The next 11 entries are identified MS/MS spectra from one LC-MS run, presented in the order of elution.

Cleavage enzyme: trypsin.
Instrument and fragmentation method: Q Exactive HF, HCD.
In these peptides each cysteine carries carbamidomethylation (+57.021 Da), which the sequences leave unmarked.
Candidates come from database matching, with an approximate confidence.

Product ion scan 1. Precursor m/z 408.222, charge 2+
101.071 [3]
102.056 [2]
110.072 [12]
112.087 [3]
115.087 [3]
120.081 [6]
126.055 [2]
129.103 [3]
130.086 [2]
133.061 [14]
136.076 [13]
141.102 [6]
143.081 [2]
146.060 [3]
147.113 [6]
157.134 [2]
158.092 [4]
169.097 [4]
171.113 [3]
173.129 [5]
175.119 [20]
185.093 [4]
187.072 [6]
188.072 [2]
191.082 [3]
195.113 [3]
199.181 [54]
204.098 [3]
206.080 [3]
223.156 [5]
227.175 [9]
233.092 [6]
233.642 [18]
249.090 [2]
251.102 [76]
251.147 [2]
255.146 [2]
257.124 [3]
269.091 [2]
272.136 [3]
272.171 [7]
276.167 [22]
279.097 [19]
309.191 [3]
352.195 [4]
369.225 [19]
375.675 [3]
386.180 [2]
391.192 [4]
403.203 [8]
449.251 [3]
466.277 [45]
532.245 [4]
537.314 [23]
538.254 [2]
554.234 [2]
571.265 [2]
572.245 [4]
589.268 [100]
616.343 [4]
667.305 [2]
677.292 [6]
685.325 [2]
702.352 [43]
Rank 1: ILGENNR
Conf.: confident, 99%
Modifications: none
Measured neutral mass: 814.429 Da
Order not fixed by the main ion series: none
Labelled peaks: y1 (175.119) | y3 (403.203) | y4 (532.245) | y5 (589.268) | y6 (702.352) | b2 (227.175) | y1-NH3 (158.092) | y2-NH3 (272.136) | y3-NH3 (386.180) | y5-NH3 (572.245) | y6-NH3 (685.325) | a2 (199.181) | imm(E) (102.056) | imm(R-NH3) (112.087)

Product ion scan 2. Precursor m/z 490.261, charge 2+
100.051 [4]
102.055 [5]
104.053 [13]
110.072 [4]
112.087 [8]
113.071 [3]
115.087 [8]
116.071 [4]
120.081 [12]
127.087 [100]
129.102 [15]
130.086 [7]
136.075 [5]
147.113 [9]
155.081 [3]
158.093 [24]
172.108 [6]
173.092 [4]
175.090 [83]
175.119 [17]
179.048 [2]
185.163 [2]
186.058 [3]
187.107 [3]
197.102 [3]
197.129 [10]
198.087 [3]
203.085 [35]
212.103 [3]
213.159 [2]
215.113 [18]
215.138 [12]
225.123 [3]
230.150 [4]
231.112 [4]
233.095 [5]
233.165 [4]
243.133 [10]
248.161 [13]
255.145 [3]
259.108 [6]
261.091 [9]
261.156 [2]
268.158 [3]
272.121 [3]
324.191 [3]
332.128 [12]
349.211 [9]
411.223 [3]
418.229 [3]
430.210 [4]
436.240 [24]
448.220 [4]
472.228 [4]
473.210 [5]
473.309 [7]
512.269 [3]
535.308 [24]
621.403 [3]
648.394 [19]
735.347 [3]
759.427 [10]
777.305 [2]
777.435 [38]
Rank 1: AMEIVSTTK
Conf.: confident, 99%
Modifications: none
Measured neutral mass: 978.507 Da
Order not fixed by the main ion series: A1-M2
Labelled peaks: y1 (147.113) | y2 (248.161) | y3 (349.211) | y4 (436.240) | y5 (535.308) | y5²⁺ (268.158) | y6 (648.394) | y7 (777.435) | b2 (203.085) | b3 (332.128) | y1-H2O (129.102) | y1-NH3 (130.086) | y2-H2O (230.150) | y4-H2O (418.229) | y7-H2O (759.427) | a2 (175.090) | internal IV-CO (185.163) | internal VS (187.107) | internal IV (213.159) | internal EI-CO (215.138) | internal EI-H2O (225.123) | internal ME-CO (233.095) | internal EI (243.133) | internal ME (261.091) | imm(E) (102.055) | imm(M) (104.053)

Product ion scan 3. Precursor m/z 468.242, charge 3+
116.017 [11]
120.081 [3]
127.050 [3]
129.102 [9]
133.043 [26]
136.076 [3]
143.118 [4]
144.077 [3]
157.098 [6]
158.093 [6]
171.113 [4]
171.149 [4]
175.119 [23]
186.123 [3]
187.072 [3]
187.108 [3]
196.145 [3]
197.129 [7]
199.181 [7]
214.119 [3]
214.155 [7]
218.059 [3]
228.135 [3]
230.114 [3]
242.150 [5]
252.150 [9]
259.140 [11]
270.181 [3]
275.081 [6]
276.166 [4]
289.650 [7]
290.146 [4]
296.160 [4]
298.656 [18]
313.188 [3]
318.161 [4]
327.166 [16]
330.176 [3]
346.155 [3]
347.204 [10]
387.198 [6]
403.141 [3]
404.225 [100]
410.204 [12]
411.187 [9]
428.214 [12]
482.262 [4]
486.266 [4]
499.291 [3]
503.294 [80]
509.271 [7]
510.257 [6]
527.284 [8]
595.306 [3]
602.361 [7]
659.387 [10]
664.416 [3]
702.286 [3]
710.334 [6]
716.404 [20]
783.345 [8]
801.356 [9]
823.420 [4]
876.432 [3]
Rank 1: QLADVCGGVVGATR
Conf.: confident, 99%
Modifications: only the fixed ones
Measured neutral mass: 1401.704 Da
Order not fixed by the main ion series: Q1-L2
Labelled peaks: y1 (175.119) | y2 (276.166) | y3 (347.204) | y4 (404.225) | y5 (503.294) | y5²⁺ (252.150) | y6 (602.361) | y7 (659.387) | y8 (716.404) | y9 (876.432) | b2 (242.150) | b3 (313.188) | b4 (428.214) | b5 (527.284) | b8 (801.356) | y1-NH3 (158.093) | y2-NH3 (259.140) | y3-NH3 (330.176) | y4-NH3 (387.198) | y5-NH3 (486.266) | b3-NH3 (296.160) | b4-H2O (410.204) | b4-NH3 (411.187) | b5-H2O (509.271) | b5-NH3 (510.257) | b8-H2O (783.345) | a2 (214.155) | a5 (499.291) | internal GV-CO (129.102) | internal GV (157.098) | internal AD (187.072) | internal GGV (214.119) | internal CG (218.059) | internal VGA (228.135) | internal GAT (230.114) | internal CGG (275.081) | imm(C(cam)) (133.043)

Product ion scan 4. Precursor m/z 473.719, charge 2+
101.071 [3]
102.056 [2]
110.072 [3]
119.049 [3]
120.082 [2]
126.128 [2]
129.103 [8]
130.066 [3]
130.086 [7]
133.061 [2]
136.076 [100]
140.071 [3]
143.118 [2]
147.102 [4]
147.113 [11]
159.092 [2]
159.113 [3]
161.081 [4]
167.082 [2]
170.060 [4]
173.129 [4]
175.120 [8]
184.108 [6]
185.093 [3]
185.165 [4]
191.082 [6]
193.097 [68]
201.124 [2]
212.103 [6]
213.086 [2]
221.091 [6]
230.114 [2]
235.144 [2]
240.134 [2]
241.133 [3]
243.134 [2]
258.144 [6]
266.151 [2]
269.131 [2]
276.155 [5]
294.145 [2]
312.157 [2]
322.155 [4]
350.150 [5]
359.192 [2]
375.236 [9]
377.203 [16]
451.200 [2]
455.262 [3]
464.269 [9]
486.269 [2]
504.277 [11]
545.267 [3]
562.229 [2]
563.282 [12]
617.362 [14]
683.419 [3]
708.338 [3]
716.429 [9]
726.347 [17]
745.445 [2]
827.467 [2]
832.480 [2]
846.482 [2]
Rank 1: GYYWTEK
Conf.: confident, 99%
Modifications: none
Measured neutral mass: 945.423 Da
Order not fixed by the main ion series: G1-Y2
Labelled peaks: y1 (147.113) | y2 (276.155) | y3 (377.203) | y4 (563.282) | y5 (726.347) | b2 (221.091) | y1-H2O (129.103) | y1-NH3 (130.086) | y2-H2O (258.144) | y3-H2O (359.192) | y4-H2O (545.267) | y5-H2O (708.338) | a2 (193.097) | internal YW-CO (322.155) | internal YW (350.150) | internal YWT (451.200) | imm(E) (102.056) | imm(Y) (136.076) | imm(W) (159.092)

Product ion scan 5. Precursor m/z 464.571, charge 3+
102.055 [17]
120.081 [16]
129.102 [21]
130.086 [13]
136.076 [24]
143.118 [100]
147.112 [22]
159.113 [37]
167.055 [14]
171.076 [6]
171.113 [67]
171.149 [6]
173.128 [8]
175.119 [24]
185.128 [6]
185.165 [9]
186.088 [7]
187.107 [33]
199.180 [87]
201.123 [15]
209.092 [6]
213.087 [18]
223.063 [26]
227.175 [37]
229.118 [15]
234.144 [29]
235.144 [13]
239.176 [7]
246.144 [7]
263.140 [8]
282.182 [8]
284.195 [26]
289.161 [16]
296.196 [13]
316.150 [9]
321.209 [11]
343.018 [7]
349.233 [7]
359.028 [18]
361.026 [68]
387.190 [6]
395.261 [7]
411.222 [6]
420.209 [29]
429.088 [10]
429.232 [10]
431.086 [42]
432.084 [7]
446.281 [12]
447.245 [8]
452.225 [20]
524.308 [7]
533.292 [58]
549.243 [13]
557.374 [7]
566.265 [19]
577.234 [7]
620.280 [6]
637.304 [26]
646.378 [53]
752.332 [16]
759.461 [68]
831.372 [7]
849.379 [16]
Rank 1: LLSVEPDANYNR isolated at M+1
Conf.: confident, 99%
Modifications: none
Measured neutral mass: 1390.691 Da (M+1 peak)
Order not fixed by the main ion series: S3-E5
Labelled peaks: y1 (175.119) | y2 (289.161) | y3 (452.225) | y4 (566.265) | y5 (637.304) | y6 (752.332) | y7 (849.379) | b2 (227.175) | y4-NH3 (549.243) | y5-NH3 (620.280) | y7-H2O (831.372) | b3-H2O (296.196) | b4-H2O (395.261) | b5-H2O (524.308) | a2 (199.180) | internal SVE (316.150) | internal LSVE (429.232) | imm(E) (102.055) | imm(Y) (136.076)

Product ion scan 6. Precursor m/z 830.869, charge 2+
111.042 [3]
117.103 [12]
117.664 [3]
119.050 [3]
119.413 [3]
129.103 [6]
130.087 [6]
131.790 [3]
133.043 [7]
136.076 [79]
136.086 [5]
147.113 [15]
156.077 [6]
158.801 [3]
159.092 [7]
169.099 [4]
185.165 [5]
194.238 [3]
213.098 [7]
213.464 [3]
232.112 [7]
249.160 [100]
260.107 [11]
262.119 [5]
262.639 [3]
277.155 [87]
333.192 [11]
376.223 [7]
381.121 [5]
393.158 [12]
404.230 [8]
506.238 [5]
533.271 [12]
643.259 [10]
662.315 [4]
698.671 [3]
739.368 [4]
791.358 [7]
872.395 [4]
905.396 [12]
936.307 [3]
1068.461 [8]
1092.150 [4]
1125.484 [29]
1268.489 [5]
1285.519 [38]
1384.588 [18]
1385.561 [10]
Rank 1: YLVCGYNEEEAWK
Conf.: confident, 99%
Modifications: only the fixed ones
Measured neutral mass: 1659.723 Da
Order not fixed by the main ion series: Y1-L2
Labelled peaks: y1 (147.113) | y2 (333.192) | y3 (404.230) | y4 (533.271) | y5 (662.315) | y6 (791.358) | y7 (905.396) | y8 (1068.461) | y9 (1125.484) | y10 (1285.519) | y10²⁺ (643.259) | y11 (1384.588) | b2 (277.155) | b3 (376.223) | y1-H2O (129.103) | y1-NH3 (130.087) | y10-NH3 (1268.489) | a2 (249.160) | internal VC-CO (232.112) | internal VC (260.107) | internal CGY (381.121) | imm(C(cam)) (133.043) | imm(Y) (136.076) | imm(W) (159.092)

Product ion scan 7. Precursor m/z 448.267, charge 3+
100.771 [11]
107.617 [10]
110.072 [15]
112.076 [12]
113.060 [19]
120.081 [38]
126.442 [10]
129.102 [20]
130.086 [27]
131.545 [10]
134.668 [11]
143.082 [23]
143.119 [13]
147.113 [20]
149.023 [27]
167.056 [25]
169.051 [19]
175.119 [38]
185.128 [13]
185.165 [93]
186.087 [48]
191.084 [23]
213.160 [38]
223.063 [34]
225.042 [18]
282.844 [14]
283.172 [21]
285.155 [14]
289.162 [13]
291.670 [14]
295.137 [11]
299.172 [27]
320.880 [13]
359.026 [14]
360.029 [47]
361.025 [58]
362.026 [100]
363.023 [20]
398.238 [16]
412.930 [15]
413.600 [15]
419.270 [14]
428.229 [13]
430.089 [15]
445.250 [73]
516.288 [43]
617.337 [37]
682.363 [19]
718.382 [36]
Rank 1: LVANLLTTAGVNR isolated at M+1
Conf.: confident, 99%
Modifications: none
Measured neutral mass: 1341.779 Da (M+1 peak)
Order not fixed by the main ion series: L1-V2, A3-N4, G10-V11
Labelled peaks: y1 (175.119) | y2 (289.162) | y4 (445.250) | y5 (516.288) | y6 (617.337) | y7 (718.382) | b2 (213.160) | b4 (398.238) | y4-NH3 (428.229) | a2 (185.165) | internal VAN (285.155) | internal ANL (299.172)

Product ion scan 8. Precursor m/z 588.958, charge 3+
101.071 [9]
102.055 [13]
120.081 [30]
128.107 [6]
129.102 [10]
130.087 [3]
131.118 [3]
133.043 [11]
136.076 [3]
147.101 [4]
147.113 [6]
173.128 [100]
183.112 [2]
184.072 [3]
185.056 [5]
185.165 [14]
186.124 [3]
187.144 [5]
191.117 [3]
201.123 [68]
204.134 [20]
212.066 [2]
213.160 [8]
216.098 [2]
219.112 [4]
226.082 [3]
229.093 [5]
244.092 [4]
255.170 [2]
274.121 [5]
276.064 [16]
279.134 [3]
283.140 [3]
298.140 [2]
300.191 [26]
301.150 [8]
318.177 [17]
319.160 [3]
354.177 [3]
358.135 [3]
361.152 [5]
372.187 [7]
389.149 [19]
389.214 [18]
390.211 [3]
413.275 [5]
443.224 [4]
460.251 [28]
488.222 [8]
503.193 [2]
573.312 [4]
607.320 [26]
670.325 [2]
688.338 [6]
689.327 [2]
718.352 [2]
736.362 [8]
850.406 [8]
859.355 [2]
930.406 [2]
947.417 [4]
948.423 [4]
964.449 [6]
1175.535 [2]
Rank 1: TVVLCDINNEFAANGK
Conf.: confident, 99%
Modifications: only the fixed ones
Measured neutral mass: 1763.852 Da
Order not fixed by the main ion series: T1-V2
Labelled peaks: y1 (147.113) | y2 (204.134) | y3 (318.177) | y4 (389.214) | y5 (460.251) | y6 (607.320) | y7 (736.362) | y8 (850.406) | y9 (964.449) | b2 (201.123) | b3 (300.191) | b4 (413.275) | b5 (573.312) | b6 (688.338) | y1-H2O (129.102) | y1-NH3 (130.087) | y2-H2O (186.124) | y3-NH3 (301.150) | y4-NH3 (372.187) | y5-NH3 (443.224) | y7-H2O (718.352) | y9-NH3 (947.417) | y11-NH3 (1175.535) | b2-H2O (183.112) | b6-H2O (670.325) | a2 (173.128) | internal VL-CO (185.165) | internal FA-CO (191.117) | internal VL (213.160) | internal NE-CO (216.098) | internal FA (219.112) | internal NE-H2O (226.082) | internal NN (229.093) | internal NE (244.092) | internal LC (274.121) | internal CD (276.064) | internal NNE (358.135) | internal LCD (389.149) | internal CDIN (503.193) | imm(E) (102.055) | imm(F) (120.081) | imm(C(cam)) (133.043) | y9-NH3 iso1 (948.423)

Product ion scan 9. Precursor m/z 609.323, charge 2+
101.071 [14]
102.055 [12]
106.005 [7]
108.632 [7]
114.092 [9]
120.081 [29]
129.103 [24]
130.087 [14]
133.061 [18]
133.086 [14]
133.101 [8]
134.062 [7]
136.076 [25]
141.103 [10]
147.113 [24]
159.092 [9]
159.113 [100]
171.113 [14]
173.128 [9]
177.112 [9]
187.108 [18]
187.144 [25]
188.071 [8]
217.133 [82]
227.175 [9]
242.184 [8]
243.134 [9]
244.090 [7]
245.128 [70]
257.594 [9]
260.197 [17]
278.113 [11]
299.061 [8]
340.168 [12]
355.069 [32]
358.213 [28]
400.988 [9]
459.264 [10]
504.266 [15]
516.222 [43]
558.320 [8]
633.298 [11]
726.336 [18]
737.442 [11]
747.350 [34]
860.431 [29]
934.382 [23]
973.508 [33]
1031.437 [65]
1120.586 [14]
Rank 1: PFLINEDELK
Conf.: confident, 99%
Modifications: none
Measured neutral mass: 1216.631 Da
Order not fixed by the main ion series: N5-E6, D7-E8
Labelled peaks: y1 (147.113) | y2 (260.197) | y4 (504.266) | y6 (747.350) | y7 (860.431) | y8 (973.508) | y9 (1120.586) | b2 (245.128) | b3 (358.213) | y1-H2O (129.103) | y1-NH3 (130.087) | y2-H2O (242.184) | a2 (217.133) | imm(E) (102.055) | imm(F) (120.081)

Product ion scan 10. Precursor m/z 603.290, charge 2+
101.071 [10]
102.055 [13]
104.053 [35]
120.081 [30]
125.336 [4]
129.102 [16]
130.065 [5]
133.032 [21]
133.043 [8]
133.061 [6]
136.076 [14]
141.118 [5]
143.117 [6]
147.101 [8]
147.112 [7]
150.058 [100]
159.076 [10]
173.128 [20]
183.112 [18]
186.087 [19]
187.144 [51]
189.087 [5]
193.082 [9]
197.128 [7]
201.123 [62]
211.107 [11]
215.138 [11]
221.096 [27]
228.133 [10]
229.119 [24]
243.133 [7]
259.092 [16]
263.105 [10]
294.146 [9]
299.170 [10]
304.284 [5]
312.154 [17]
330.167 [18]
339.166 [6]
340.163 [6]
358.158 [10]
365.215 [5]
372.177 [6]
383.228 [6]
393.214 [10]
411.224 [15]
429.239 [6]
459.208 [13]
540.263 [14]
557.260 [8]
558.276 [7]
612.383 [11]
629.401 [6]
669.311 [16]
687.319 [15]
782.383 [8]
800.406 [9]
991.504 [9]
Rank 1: EVTVEEINAAM
Conf.: confident, 99%
Modifications: none
Measured neutral mass: 1204.565 Da
Order not fixed by the main ion series: E1-V2, N8-A9
Labelled peaks: y1 (150.058) | y2 (221.096) | b2 (229.119) | b3 (330.167) | b4 (429.239) | b5 (558.276) | b6 (687.319) | b7 (800.406) | b2-H2O (211.107) | b3-H2O (312.154) | b4-H2O (411.224) | b5-H2O (540.263) | b6-H2O (669.311) | a1 (102.055) | a2 (201.123) | internal NA (186.087) | internal EI-CO (215.138) | internal IN (228.133) | internal EI (243.133) | internal EE (259.092) | internal INA (299.170) | internal EEI (372.177) | internal TVEE (459.208) | imm(M) (104.053)

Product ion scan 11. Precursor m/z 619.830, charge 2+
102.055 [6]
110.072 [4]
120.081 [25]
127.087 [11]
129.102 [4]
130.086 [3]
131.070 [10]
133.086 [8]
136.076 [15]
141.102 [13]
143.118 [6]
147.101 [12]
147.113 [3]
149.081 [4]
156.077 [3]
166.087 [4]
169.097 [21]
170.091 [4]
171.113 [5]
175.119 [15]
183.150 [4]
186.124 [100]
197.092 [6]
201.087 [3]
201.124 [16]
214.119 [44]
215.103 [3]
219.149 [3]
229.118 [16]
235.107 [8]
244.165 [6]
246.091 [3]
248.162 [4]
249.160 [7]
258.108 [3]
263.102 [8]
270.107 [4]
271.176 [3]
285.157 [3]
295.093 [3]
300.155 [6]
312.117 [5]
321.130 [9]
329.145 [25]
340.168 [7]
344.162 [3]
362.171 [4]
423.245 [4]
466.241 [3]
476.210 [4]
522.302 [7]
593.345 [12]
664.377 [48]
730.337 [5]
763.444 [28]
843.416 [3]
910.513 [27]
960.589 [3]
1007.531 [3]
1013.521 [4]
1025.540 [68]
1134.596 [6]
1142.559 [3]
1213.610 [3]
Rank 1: NVDFVAASFIR
Conf.: confident, 99%
Modifications: none
Measured neutral mass: 1237.645 Da
Order not fixed by the main ion series: N1-V2, S8-I10
Labelled peaks: y1 (175.119) | y4 (522.302) | y5 (593.345) | y6 (664.377) | y7 (763.444) | y8 (910.513) | y9 (1025.540) | b2 (214.119) | b3 (329.145) | b4 (476.210) | y2-NH3 (271.176) | y9-H2O (1007.531) | b2-NH3 (197.092) | b3-NH3 (312.117) | a2 (186.124) | internal VA-CO (143.118) | internal VA (171.113) | internal VD (215.103) | internal SF (235.107) | internal DF (263.102) | internal VDF (362.171) | imm(F) (120.081)